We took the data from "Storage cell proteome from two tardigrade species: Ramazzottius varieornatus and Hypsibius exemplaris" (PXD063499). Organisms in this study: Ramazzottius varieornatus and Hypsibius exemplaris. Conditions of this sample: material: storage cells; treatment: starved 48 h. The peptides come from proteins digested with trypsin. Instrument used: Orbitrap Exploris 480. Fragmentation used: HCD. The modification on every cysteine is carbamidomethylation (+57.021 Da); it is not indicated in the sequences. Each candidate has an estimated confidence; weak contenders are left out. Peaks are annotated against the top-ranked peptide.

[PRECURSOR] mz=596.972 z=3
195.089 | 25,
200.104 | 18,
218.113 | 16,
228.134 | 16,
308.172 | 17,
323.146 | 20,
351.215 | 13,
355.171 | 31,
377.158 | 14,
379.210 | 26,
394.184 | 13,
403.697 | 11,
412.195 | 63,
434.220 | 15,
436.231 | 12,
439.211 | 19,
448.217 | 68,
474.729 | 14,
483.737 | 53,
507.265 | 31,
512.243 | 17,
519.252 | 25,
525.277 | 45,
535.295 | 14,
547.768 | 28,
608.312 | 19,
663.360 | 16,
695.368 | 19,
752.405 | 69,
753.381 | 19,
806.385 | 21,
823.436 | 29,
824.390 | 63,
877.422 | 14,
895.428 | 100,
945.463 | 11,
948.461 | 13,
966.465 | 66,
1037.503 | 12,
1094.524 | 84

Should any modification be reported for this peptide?
No, there is none to report.

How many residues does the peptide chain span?
Its length is 20 residues.

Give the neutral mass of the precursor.
Computed: 1787.894 Da. Method: (m/z − 1.00728) × 3.

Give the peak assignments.
218.11 is y2 +QA, 355.17 is y3 +H, 412.20 is y4 +G, 525.28 is y5 +L, 752.41 is y8 +GVA, 823.44 is y9 +A, 200.10 is b3 +AAG, 394.18 is b5 +GH, 608.31 is b7 +TL, 824.39 is b9 +SE, 895.43 is b10 +A, 448.22 is b10(2+), 966.47 is b11 +A, 483.74 is b11(2+), 1037.50 is b12 +A, 519.25 is b12(2+), 1094.52 is b13 +G, 547.77 is b13(2+), 806.39 is b9-H2O, 403.70 is b9-H2O(2+), 877.42 is b10-H2O, 439.21 is b10-H2O(2+), 948.46 is b11-H2O, 474.73 is b11-H2O(2+), 195.09 is int. GH, 228.13 is int. AGV, 308.17 is int. LGH, 323.15 is int. GHQ, 379.21 is int. ALGH, 436.23 is int. LGHQ

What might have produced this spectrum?
* AAGGHTLSEAAAGVALGHQA [98%]

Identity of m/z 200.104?
For m/z 200.104, the assignment is b3: the first 3 residues (AAG), charge 1+.

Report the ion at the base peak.
The ion observed at m/z 895.428 is b10. It represents the first 10 residues (AAGGHTLSEA), charge 1+.

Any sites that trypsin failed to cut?
Zero.

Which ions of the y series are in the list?
y2, y3, y4, y5, y8 and y9.